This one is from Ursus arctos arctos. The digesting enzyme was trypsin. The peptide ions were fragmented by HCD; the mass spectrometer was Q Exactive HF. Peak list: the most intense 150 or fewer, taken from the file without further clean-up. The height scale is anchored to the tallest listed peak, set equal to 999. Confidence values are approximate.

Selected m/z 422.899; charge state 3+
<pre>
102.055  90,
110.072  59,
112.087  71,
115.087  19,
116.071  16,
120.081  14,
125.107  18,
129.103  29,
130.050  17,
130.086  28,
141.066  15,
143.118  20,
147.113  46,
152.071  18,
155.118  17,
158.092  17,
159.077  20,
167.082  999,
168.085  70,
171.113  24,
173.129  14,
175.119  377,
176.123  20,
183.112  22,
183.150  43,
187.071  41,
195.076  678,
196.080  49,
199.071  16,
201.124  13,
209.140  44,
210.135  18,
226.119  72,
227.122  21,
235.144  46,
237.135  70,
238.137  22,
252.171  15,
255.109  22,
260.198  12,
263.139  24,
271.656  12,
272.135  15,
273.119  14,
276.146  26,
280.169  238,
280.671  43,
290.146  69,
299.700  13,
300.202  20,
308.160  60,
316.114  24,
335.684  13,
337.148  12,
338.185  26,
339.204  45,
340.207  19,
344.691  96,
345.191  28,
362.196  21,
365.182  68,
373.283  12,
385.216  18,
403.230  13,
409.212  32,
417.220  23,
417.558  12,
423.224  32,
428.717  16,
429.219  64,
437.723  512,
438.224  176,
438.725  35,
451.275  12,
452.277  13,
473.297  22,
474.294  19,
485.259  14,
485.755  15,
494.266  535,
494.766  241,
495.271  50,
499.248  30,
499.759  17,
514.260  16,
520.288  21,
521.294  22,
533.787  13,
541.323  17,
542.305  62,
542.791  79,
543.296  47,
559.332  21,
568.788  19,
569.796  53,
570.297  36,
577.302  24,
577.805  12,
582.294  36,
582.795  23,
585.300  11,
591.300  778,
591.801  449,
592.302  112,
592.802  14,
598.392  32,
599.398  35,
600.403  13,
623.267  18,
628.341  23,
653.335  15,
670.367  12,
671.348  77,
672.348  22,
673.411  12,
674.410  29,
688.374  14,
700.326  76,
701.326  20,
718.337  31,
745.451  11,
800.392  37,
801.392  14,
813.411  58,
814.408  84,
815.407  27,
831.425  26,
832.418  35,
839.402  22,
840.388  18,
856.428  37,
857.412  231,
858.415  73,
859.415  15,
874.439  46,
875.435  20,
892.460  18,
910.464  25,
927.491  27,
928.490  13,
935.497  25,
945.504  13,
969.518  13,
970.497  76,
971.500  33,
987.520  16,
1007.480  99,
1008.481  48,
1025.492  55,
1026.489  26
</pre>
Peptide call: LS[Dehydrated]PLGEELRDR
Est. probability: 90%
Other possibilities: none
Modifications: dehydration on S2
Monoisotopic mass: 1265.6728 Da
Matched intensity: 41%
From protein: Apolipoprotein A-I (APOA1, A0A452S0P0)
Location: 164-174
Measured neutral mass: 1265.675 Da
Matched peaks: immonium E (102.055); immonium R-NH3 (112.087); a2+ (155.118); y1-NH3+ (158.092); y1+ (175.119); y1+ isotope (176.123); b2+ (183.112); a3+ (252.171); y4-NH3++ (271.656); y2-H2O+ (272.135); y2-NH3+ (273.119); b3+ (280.169); y2+ (290.146); internal-GEE (316.114); y5-H2O++ (335.684); y5++ (344.691); y5++ isotope (345.191); y9+++ (362.196); internal-LRD (385.216); y6++ (409.212); precursor-NH3+++ (417.220); precursor-NH3+++ isotope (417.558); y7-H2O++ (428.717); y3-NH3+ (429.219); y7++ (437.723); y7++ isotope (438.224); y7++ 2nd isotope (438.725); y8-H2O++ (485.259); y8-NH3++ (485.755); y8++ (494.266); y8++ isotope (494.766); y8++ 2nd isotope (495.271); internal-ELRD (514.260); y9-H2O++ (533.787); y4-H2O+ (541.323); y4-NH3+ (542.305); y9++ (542.791); y9++ isotope (543.296); y4+ (559.332); y10-NH3++ (568.788); y10++ (577.302); y10++ isotope (577.805); y5-H2O+ (670.367); y5-NH3+ (671.348); y5-NH3+ isotope (672.348); y5+ (688.374); y6-NH3+ (800.392); y6-NH3+ isotope (801.392); y7-H2O+ (856.428); y7-NH3+ (857.412); y7-NH3+ isotope (858.415); y7-NH3+ 2nd isotope (859.415); y7+ (874.439); y7+ isotope (875.435); y8-H2O+ (969.518); y8-NH3+ (970.497); y8-NH3+ isotope (971.500); y8+ (987.520)